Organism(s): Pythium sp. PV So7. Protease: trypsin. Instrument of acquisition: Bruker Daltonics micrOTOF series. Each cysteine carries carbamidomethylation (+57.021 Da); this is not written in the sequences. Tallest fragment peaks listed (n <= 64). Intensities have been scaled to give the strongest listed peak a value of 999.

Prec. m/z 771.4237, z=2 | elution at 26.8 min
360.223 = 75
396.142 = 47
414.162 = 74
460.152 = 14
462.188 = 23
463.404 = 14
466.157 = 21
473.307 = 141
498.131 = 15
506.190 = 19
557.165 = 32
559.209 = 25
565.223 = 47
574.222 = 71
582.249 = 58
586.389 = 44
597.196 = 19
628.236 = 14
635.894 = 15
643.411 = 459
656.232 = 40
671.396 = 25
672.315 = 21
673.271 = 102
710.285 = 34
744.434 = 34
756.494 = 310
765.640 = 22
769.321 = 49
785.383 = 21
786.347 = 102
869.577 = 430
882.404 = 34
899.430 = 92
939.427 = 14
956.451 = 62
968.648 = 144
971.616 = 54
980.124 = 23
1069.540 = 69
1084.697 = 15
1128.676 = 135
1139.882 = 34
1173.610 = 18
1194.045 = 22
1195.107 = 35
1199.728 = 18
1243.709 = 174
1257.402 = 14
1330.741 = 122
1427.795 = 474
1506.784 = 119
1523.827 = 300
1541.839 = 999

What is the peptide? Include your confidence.
NPSDCLLLGVLNVK, very strong, 99%

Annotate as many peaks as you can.
prec (1541.839), y13 (1427.795), y11 (1243.709), y9 (968.648), y4 (473.307), y10 (1128.676), y12 (1330.741), y3 (360.223), b4 (414.162), b10 (1069.540), b5-NH3 (557.165), internal PSDC (460.152)